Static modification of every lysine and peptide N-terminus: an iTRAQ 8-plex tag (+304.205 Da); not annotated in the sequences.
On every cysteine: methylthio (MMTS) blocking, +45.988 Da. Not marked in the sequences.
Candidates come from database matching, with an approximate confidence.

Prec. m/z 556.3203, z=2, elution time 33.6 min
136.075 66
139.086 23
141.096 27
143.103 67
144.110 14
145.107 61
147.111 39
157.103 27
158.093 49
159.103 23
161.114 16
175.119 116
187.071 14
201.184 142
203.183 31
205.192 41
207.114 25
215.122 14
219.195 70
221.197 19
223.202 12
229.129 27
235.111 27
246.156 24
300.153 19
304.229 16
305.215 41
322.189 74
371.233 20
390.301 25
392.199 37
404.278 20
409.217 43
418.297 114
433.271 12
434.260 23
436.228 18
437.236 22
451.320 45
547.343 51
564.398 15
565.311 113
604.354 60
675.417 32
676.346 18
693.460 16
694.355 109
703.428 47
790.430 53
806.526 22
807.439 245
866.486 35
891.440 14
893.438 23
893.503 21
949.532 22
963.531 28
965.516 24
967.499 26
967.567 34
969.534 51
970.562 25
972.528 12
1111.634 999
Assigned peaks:
175.119: y1 +R
246.156: y2 +A
409.217: y3 +Y
565.311: y5 +GV
694.355: y6 +E
418.297: b1 +I
547.343: b2 +E
604.354: b3 +G
703.428: b4 +V
866.486: b5 +Y
158.093: y1-NH3
229.129: y2-NH3
392.199: y3-NH3
676.346: y6-H2O
390.301: a1
136.075: immonium Y
305.215: tag ion
Top hit: IEGVYAR (0.99)
Modified residues: only the fixed ones
Precursor error: -7.2 ppm
Cleavages seen: 6 of 6
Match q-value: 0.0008
Taxon: Homo sapiens
Precursor neutral mass: 1110.626 Da

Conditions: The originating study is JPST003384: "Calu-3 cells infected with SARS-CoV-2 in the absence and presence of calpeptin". Sample source (organism): Homo sapiens. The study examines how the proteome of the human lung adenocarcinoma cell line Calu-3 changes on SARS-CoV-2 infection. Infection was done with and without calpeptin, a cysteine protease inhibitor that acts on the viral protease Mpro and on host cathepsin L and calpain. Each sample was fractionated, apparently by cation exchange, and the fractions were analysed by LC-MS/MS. Recorded for this sample: strain: Calu-3; material: cells. The protease used was trypsin. Measurements were performed with TripleTOF 5600 as the instrument.